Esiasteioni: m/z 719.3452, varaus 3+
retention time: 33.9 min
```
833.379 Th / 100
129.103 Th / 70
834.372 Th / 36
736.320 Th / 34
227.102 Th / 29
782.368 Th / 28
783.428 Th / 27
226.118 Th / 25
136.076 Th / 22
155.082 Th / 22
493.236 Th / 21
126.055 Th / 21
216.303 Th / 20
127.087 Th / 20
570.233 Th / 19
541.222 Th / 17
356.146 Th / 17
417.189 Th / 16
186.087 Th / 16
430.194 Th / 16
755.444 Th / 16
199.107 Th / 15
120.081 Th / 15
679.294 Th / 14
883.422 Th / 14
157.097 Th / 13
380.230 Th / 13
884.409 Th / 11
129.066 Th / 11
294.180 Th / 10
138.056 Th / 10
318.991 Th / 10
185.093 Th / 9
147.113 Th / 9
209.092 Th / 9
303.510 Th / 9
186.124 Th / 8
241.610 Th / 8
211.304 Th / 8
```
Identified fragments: 493.24 = y5, 679.29 = y7 +GE, 736.32 = y8 +G, 833.38 = y9 +P, 417.19 = y9++, 783.43 = b7, 356.15 = int. PEE, 541.22 = int. PEEGQ
Candidate: KANLENIPEEGQPGGESSGSR
Confidence: 0.90
PTMs: none; Theoretical neutral mass: 2155.0142 Da; Share of listed intensity explained: 31%; Cleavages seen: 5 of 20; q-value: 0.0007; From protein: 26S proteasome non-ATPase regulatory subunit 4 homolog (ALT_3587, A0AAN5YWI6); Position in protein: 248-268; Observed mass: 2155.014 Da

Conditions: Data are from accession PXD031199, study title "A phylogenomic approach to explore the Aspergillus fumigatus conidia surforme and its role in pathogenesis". Experimental condition: material: conidial surface peptides (trypsin shaving); medium: potato dextrose agar. Protease for the digest: trypsin. Instrument = Q Exactive HF.